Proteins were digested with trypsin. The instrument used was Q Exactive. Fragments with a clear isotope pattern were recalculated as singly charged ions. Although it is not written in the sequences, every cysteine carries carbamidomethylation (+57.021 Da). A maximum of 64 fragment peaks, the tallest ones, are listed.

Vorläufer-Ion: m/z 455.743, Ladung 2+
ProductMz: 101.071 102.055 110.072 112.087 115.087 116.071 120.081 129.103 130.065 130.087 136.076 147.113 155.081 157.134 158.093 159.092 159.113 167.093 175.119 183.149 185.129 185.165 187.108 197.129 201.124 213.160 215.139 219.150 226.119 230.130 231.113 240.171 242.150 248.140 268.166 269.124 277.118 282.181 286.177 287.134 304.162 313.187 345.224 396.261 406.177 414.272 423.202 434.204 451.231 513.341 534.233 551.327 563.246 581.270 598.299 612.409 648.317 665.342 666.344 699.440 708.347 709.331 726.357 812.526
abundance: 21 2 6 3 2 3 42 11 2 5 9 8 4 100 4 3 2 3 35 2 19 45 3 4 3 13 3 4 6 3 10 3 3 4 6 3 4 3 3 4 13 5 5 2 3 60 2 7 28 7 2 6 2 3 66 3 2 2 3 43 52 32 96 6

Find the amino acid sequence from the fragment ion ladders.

The precursor at m/z 455.743, charge 2+, has a neutral mass of 909.471 Da.

Starting from water plus a proton (19.018), the y series reads from the C-terminus:
y1 175.119: +156.101 = R
y2 304.162: +129.043 = E
y3 451.231: +147.069 = F
y4 598.299: +147.068 = F
y5 726.357: +128.058 = Q
Remainder from the last y ion to MH+: 184.12 = a gap that may be A + L/I (this step gives no order)

b series from the N-terminal end, starting value H+ (1.007):
b2 185.129: +184.122 = a gap that may be A + L/I (this step gives no order)
b3 313.187: +128.058 = Q

That gives <184.122>QFFER; these steps do not settle the rest.

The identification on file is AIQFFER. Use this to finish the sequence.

184.122: AI, 184.121 by calculation
Whole peptide: calculated 909.471 Da, measured 909.471.

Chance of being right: 99%
Ion assignments: 101.07 -> Q immonium, 102.06 -> E immonium, 112.09 -> R-NH3 immonium, 120.08 -> F immonium, 157.13 -> a2, 158.09 -> y1-NH3, 175.12 -> y1, 185.13 -> b2, 242.15 -> IQ internal, 277.12 -> FE internal, 287.13 -> y2-NH3, 304.16 -> y2, 313.19 -> b3, 423.20 -> QFF internal, 434.20 -> y3-NH3, 451.23 -> y3, 581.27 -> y4-NH3, 598.30 -> y4, 708.35 -> y5-H2O, 709.33 -> y5-NH3, 726.36 -> y5